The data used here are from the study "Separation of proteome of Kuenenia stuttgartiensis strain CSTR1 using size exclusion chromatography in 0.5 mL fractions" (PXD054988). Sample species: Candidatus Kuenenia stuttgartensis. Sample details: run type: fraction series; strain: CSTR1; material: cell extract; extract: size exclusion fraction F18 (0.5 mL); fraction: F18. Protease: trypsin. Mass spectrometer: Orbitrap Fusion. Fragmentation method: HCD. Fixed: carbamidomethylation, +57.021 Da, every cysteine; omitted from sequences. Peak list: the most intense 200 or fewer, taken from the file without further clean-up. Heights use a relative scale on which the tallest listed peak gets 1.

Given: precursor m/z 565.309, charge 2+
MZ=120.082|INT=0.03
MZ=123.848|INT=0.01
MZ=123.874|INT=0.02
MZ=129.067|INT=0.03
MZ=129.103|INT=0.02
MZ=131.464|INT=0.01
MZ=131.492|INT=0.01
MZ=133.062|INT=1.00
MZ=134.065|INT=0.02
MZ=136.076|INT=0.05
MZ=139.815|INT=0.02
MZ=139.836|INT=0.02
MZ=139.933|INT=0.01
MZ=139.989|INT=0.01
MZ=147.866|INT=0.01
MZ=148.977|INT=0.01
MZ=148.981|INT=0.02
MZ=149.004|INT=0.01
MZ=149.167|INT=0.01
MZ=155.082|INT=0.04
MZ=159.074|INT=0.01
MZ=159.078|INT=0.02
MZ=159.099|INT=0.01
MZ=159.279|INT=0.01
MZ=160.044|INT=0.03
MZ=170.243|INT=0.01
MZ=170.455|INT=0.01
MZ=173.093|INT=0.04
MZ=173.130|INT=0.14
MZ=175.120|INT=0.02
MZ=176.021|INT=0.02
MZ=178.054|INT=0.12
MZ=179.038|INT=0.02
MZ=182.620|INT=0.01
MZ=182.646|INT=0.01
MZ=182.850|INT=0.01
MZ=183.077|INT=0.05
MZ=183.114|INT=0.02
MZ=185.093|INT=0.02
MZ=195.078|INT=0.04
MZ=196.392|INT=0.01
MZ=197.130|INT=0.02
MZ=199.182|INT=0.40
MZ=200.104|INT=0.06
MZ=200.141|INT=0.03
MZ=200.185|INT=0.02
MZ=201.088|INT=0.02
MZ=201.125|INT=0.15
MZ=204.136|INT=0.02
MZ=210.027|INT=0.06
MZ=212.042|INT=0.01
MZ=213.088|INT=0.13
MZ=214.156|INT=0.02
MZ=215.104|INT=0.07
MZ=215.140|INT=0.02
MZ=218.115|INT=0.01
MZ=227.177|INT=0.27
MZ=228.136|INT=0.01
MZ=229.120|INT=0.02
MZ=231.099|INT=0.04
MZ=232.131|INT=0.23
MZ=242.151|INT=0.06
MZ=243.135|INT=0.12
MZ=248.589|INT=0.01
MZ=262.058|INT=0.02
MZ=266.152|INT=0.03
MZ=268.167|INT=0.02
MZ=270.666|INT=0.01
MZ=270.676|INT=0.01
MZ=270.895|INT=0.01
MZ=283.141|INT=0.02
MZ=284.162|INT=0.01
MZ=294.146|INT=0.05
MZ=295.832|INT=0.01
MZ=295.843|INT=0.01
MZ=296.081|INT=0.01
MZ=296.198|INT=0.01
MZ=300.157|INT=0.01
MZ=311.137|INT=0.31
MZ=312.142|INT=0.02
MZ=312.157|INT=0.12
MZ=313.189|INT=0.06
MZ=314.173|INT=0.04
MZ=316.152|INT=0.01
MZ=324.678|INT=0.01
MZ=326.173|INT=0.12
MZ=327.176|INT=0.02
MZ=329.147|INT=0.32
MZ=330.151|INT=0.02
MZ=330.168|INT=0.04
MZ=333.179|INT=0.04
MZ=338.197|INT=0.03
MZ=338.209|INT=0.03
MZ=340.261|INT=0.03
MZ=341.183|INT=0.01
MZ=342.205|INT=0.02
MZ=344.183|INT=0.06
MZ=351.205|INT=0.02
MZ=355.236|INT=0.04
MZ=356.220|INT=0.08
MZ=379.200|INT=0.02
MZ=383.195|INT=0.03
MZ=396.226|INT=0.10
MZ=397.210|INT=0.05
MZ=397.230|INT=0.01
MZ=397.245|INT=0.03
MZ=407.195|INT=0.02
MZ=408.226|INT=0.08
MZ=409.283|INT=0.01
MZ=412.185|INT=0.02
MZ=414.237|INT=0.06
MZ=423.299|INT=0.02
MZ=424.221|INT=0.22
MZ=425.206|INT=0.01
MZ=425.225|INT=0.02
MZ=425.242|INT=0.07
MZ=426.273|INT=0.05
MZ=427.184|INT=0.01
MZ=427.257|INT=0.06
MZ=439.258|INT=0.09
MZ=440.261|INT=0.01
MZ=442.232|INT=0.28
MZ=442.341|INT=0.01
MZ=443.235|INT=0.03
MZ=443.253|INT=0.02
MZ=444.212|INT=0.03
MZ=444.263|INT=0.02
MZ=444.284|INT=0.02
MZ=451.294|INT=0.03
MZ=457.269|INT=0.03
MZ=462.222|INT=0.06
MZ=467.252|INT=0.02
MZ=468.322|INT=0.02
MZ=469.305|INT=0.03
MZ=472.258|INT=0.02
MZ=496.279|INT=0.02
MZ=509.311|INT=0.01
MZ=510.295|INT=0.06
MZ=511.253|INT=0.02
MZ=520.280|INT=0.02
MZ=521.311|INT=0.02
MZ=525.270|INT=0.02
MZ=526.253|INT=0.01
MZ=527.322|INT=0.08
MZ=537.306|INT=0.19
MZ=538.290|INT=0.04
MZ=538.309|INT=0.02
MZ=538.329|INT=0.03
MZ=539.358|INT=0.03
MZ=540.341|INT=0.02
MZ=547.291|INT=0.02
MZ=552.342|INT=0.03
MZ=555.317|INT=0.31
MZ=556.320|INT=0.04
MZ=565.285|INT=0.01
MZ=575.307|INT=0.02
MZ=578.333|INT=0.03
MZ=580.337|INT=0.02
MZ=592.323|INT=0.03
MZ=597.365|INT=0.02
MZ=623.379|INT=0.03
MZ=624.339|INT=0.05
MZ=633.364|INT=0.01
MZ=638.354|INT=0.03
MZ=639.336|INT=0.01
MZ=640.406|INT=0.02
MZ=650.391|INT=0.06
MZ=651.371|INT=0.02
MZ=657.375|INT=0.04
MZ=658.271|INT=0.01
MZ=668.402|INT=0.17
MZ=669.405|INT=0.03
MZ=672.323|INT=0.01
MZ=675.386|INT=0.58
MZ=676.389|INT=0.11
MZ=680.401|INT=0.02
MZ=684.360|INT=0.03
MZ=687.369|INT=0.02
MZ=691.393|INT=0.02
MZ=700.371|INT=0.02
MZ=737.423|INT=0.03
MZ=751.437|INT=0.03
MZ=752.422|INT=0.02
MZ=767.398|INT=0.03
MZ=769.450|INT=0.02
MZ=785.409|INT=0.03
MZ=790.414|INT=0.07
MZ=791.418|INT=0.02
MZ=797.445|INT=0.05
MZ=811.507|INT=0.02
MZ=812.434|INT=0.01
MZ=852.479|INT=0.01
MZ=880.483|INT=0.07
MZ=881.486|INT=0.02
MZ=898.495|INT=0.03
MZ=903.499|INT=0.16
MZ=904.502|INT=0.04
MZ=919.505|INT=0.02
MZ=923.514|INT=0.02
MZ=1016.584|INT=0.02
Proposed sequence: EAQILLETVN
Estimated confidence: high, 99%
Lower-ranked matches: none
Modifications: none | Calculated monoisotopic mass: 1128.6027 Da | Share of listed intensity explained: 61% | Bonds covered: 8 of 9 | Source protein: Serine hydroxymethyltransferase (glyA, A0A2C9CE24) | Location: 326-335 | Observed mass: 1128.603 Da | Peptide ends: one end was not made by the enzyme
Labelled peaks: 133.062 = y1, 134.065 = y1 13C, 173.093 = a2, 173.130 = internal TV-CO, 183.077 = b2-H2O, 183.114 = internal TV-H2O, 199.182 = internal IL-CO, 200.104 = internal AQ, 200.185 = internal IL-CO 13C, 201.088 = b2, 201.125 = internal TV, 213.088 = internal ET-H2O, 214.156 = internal QI-CO, 215.104 = y2-NH3, 215.140 = internal LE-CO, 227.177 = internal IL, 231.099 = internal ET, 232.131 = y2, 242.151 = internal QI, 243.135 = internal LE, 311.137 = b3-H2O, 312.142 = b3-H2O 13C, 312.157 = internal ETV-H2O, 313.189 = internal AQI, 316.152 = y3-NH3, 326.173 = internal LET-H2O, 327.176 = internal LET-H2O 13C, 329.147 = b3, 330.151 = b3 13C, 330.168 = internal ETV, 333.179 = y3, 338.209 = internal LLE-H2O, 340.261 = internal ILL, 344.183 = internal LET, 355.236 = internal QIL, 356.220 = internal LLE, 414.237 = a4, 424.221 = b4-H2O, 425.206 = b4-NH3, 425.225 = b4-H2O 13C, 426.273 = internal AQIL, 442.232 = b4, 443.235 = b4 13C, 443.253 = internal LETV, 444.212 = y4-H2O, 457.269 = internal LLET, 462.222 = y4, 468.322 = internal QILL, 469.305 = internal ILLE, 527.322 = a5, 537.306 = b5-H2O, 538.290 = b5-NH3, 538.309 = b5-H2O 13C, 555.317 = b5, 556.320 = b5 13C, 575.307 = y5, 640.406 = a6, 650.391 = b6-H2O, 651.371 = b6-NH3, 668.402 = b6, 669.405 = b6 13C, 769.450 = a7, 797.445 = b7, 880.483 = b8-H2O, 881.486 = b8-H2O 13C, 898.495 = b8